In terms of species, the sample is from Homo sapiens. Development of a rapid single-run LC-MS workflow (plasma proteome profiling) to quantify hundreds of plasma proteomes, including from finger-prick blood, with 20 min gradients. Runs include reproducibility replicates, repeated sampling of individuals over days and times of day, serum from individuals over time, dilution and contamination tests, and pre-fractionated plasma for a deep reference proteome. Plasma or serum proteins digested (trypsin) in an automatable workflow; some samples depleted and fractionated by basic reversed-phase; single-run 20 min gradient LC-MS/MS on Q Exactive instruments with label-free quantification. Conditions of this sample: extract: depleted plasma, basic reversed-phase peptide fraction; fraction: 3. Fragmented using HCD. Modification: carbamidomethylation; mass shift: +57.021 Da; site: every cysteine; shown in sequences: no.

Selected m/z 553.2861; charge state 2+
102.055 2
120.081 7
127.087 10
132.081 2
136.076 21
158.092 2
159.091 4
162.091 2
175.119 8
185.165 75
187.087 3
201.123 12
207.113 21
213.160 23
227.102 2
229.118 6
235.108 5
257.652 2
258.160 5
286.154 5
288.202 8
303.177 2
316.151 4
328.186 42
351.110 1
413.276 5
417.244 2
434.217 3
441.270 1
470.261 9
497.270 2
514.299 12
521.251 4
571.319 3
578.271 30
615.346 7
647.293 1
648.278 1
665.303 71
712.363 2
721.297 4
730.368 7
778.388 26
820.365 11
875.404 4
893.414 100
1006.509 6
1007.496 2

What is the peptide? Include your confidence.
VIDISGSMAGR (99%)

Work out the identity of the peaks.
175.119 -> y1; 303.177 -> y3; 434.217 -> y4; 521.251 -> y5; 578.271 -> y6; 665.303 -> y7; 778.388 -> y8; 893.414 -> y9; 213.160 -> b2; 328.186 -> b3; 441.270 -> b4; 158.092 -> y1-NH3; 286.154 -> y3-NH3; 647.293 -> y7-H2O; 648.278 -> y7-NH3; 875.404 -> y9-H2O; 185.165 -> a2; 413.276 -> a4; 201.123 -> int IS; 229.118 -> int ID; 316.151 -> int DIS

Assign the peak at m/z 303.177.
That peak, m/z 303.177, is y3: the last 3 residues (AGR), charge 1+.